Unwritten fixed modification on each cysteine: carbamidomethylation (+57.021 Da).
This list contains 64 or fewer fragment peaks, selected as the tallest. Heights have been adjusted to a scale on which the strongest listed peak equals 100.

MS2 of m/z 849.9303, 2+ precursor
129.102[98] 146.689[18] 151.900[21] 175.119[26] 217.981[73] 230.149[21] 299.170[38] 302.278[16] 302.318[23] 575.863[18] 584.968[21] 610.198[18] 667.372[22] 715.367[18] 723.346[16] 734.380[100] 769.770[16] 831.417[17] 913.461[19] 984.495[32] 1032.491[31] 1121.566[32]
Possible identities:
1. LNAAAHHTSEYQTKK (90%)
Formula: C73H115N23O24
Bonds covered: 4 of 14
Source protein: Protein-glutamine gamma-glutamyltransferase 4 (Tgm4, Q8BZH1)
Protein positions: 18-32
Taxon: Mus musculus
Stretches of unproven order: L1-A3, A4-H6, T8-E10, Y11-K15
Annotation: 129.10 y1-H2O+, 299.17 b3+, 667.37 y5+, 715.37 b7+, 984.50 y8+, 1032.49 b10+, 1121.57 y9+

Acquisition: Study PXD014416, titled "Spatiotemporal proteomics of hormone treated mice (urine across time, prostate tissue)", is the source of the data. Source organism: Mus musculus. For digestion, trypsin was used. Tandem mass spectra were obtained on Q Exactive by means of HCD fragmentation.